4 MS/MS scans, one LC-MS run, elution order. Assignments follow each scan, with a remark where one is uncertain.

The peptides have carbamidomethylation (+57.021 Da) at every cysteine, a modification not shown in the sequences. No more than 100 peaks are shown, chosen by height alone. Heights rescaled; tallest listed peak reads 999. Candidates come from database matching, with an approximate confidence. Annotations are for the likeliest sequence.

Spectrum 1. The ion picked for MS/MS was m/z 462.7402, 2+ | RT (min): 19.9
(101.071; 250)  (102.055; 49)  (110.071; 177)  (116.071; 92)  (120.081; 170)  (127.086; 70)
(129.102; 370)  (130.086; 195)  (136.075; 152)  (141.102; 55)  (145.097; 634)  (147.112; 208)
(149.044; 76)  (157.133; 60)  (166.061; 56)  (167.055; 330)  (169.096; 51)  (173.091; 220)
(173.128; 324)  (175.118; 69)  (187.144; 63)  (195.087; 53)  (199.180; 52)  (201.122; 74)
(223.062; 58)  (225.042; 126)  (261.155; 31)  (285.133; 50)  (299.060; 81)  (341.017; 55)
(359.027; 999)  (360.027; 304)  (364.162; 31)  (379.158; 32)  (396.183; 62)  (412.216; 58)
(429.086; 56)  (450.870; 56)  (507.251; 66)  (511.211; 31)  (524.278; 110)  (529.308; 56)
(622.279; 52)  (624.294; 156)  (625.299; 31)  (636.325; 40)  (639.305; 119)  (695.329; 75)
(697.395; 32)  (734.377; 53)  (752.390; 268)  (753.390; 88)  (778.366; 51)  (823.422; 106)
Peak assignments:
147.112  y1
261.155  y2
639.305  y5
752.390  y6
823.422  y7
412.216  y7(2+)
173.091  b2
778.366  b7
129.102  y1-H2O
130.086  y1-NH3
622.279  y5-NH3
734.377  y6-H2O
145.097  a2
379.158  internal LD(na)Q
101.071  immonium Q
753.390  y6+i
Proposed peptides:
- TALDQINK with a sodium ion in place of a proton (+21.982 Da); the site is not settled, probability 90%

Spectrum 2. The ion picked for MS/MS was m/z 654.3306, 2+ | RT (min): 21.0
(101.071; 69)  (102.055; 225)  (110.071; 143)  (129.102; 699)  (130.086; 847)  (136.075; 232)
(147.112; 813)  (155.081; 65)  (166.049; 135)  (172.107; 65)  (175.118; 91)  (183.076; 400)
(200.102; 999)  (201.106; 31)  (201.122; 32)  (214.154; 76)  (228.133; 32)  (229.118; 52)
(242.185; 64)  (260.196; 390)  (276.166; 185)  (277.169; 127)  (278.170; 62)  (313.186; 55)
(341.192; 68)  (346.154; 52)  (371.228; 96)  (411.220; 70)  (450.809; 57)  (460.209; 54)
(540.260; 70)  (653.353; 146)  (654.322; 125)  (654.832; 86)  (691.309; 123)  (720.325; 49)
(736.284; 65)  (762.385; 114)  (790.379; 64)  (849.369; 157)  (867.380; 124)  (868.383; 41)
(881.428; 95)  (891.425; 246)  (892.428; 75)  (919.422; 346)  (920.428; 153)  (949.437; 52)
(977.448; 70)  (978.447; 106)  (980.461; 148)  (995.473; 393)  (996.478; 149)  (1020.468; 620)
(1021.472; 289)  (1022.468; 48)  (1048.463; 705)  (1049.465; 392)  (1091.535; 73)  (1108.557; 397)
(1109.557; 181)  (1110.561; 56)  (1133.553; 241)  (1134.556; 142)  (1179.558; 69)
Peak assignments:
147.112  y1
260.196  y2
411.220  y3
540.260  y4
881.428  y7
995.473  y8
1108.557  y9
200.102  b2
313.186  b3
1048.463  b9
129.102  y1-H2O
130.086  y1-NH3
242.185  y2-H2O
978.447  y8-NH3
1091.535  y9-NH3
183.076  b2-NH3
172.107  a2
1020.468  a9
201.122  internal VE-CO
228.133  internal IN
229.118  internal VE
101.071  immonium Q
102.055  immonium E
201.106  b2+i
996.478  y8+i
1021.472  a9+i
1022.468  a9+2i
1049.465  b9+i
1109.557  y9+i
1110.561  y9+2i
Proposed peptides:
- AQINQNVEELK, carrying a sodium ion in place of a proton (+21.982 Da) at an undetermined site, probability 90%

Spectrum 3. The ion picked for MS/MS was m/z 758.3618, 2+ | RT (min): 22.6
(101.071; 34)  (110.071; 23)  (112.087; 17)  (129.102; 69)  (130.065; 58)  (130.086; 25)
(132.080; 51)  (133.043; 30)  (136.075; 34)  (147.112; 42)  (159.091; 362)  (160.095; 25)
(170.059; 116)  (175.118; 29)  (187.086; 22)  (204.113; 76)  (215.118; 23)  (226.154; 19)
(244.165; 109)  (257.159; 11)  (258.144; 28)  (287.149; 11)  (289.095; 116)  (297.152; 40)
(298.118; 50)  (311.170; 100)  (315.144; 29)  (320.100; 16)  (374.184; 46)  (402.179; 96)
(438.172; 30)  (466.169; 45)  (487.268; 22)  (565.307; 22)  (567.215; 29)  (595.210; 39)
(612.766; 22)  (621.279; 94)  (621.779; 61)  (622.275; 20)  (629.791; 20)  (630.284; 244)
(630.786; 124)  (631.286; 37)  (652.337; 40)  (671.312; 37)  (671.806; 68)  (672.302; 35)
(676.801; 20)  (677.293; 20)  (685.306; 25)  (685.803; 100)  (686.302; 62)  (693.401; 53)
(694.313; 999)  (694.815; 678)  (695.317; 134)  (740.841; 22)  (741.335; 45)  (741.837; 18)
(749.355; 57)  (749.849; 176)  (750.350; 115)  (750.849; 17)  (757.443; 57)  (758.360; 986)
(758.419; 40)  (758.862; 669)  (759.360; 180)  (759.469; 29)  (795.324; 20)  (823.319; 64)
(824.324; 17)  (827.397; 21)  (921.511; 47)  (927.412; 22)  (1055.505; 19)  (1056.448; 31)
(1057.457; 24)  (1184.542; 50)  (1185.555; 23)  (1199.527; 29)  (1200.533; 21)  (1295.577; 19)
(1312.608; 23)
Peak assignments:
147.112  y1
693.401  y5
921.511  y7
315.144  b2
466.169  b3
595.210  b4
823.319  b6
621.279  b9(2+)
685.306  b10(2+)
129.102  y1-H2O
130.086  y1-NH3
257.159  y2-H2O
258.144  y2-NH3
1184.542  y9-NH3
1312.608  y10-NH3
298.118  b2-NH3
612.766  b9-NH3(2+)
676.801  b10-NH3(2+)
287.149  a2
438.172  a3
567.215  a4
795.324  a6
749.355  precursor-H2O(2+)
749.849  precursor-NH3(2+)
758.360  precursor(2+)
101.071  immonium Q
112.087  immonium R-NH3
136.075  immonium Y
159.091  immonium W
160.095  immonium W+i
621.779  b9(2+)+i
750.350  precursor-NH3(2+)+i
750.849  precursor-NH3(2+)+2i
758.862  precursor(2+)+i
759.360  precursor(2+)+2i
824.324  b6+i
1185.555  y9-NH3+i
Proposed peptides:
- WQEEVEVYRQK + a sodium ion in place of a proton (+21.982 Da) (site open), probability 90%

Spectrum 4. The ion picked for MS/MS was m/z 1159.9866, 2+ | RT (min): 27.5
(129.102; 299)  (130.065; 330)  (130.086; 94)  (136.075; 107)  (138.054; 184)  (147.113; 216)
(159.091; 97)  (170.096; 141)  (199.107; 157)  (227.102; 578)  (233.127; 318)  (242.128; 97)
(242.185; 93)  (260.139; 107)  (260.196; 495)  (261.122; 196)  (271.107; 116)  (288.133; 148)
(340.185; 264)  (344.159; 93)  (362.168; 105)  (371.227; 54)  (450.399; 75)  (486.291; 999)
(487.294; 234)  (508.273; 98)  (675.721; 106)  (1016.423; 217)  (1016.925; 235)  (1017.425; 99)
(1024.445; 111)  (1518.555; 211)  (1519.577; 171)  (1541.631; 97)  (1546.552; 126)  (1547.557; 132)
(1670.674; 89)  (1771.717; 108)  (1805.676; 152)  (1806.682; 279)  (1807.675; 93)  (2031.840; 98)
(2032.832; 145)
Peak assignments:
147.113  y1
260.196  y2
508.273  y4
1024.445  y8
1541.631  y12
1670.674  y13
1771.717  y14
2031.840  y16
1016.423  y16(2+)
288.133  b2
129.102  y1-H2O
130.086  y1-NH3
242.185  y2-H2O
260.139  a2
344.159  internal TPY-H2O
362.168  internal TPY
136.075  immonium Y
159.091  immonium W
1016.925  y16(2+)+i
1017.425  y16(2+)+2i
2032.832  y16+i
Proposed peptides:
- WTPYTECEEVCCPVPELK and a sodium ion in place of a proton (+21.982 Da), position not fixed by the fragments, probability 40%
- none of these, probability 60%

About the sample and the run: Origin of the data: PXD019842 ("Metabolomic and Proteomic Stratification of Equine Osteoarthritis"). The origin of the sample is Equus caballus. Sample conditions: material: synovial fluid; extract: ProteoMiner depleted. enzyme=trypsin. Instrument used: Q Exactive.